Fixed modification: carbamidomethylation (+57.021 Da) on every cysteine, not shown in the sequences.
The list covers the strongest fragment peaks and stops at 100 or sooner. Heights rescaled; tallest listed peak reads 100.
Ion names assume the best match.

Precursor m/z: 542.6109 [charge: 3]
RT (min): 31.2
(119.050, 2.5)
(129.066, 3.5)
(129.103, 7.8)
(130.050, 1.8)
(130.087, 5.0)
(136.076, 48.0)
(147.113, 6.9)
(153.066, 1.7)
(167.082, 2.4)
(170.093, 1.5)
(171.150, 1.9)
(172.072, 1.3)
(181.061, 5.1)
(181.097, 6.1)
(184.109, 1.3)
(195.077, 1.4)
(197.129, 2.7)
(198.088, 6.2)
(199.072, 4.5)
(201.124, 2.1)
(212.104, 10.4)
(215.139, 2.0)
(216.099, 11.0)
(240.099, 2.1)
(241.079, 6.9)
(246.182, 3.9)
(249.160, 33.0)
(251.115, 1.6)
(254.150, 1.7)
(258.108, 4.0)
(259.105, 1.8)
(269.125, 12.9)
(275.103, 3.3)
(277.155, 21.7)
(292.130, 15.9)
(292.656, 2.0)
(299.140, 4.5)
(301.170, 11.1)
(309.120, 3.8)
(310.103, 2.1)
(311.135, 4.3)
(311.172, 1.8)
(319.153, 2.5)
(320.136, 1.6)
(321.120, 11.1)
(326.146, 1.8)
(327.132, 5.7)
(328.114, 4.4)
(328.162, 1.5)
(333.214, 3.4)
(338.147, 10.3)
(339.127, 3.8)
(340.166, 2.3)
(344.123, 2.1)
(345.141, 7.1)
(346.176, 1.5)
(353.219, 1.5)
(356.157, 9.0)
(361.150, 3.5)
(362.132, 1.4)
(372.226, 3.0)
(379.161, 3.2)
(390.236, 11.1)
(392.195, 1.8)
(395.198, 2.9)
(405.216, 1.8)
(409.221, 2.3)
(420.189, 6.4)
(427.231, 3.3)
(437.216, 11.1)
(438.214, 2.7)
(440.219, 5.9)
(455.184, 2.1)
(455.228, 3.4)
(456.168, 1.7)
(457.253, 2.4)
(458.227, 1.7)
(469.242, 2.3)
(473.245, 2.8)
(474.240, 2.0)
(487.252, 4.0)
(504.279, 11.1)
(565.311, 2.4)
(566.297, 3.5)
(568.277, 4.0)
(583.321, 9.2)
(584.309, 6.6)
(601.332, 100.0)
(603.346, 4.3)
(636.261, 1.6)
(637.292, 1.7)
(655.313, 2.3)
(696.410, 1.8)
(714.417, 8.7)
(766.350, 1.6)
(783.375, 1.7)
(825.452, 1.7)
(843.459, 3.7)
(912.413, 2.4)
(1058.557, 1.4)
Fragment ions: 147.113 is y1 +K | 246.182 is y2 +V | 333.214 is y3 +S | 390.236 is y4 +G | 504.279 is y5 +N | 601.332 is y6 +P | 301.170 is y6 2+ | 714.417 is y7 +L | 843.459 is y8 +E | 1058.557 is y10 +SQ | 277.155 is b2 +LY | 440.219 is b3 +Y | 568.277 is b4 +Q | 655.313 is b5 +S | 783.375 is b6 +Q | 912.413 is b7 +E | 129.103 is y1-H2O | 130.087 is y1-NH3 | 372.226 is y4-H2O | 487.252 is y5-NH3 | 583.321 is y6-H2O | 584.309 is y6-NH3 | 292.656 is y6-NH3 2+ | 696.410 is y7-H2O | 825.452 is y8-H2O | 766.350 is b6-NH3 | 249.160 is a2 | 172.072 is internal-NG | 184.109 is internal-PN-CO | 198.088 is internal-QS-H2O | 212.104 is internal-PN | 216.099 is internal-QS | 240.099 is internal-QE-H2O | 258.108 is internal-QE | 259.105 is internal-NGS | 269.125 is internal-PNG | 292.130 is internal-YQ | 299.140 is internal-YY-CO | 327.132 is internal-YY | 345.141 is internal-SQE | 356.157 is internal-PNGS | 361.150 is internal-YQS-H2O | 379.161 is internal-YQS | 455.228 is internal-PNGSV | 458.227 is internal-SQEL | 136.076 is imm. Y
Candidates, best first:
1. LYYQSQELPNGSVK: 0.99
Elemental formula: C73H112N18O24 | Calculated mass: 1624.8097 Da | Measured neutral mass: 1624.811 Da

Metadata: The sample was obtained from Homo sapiens. The technique used to fragment the peptides was HCD.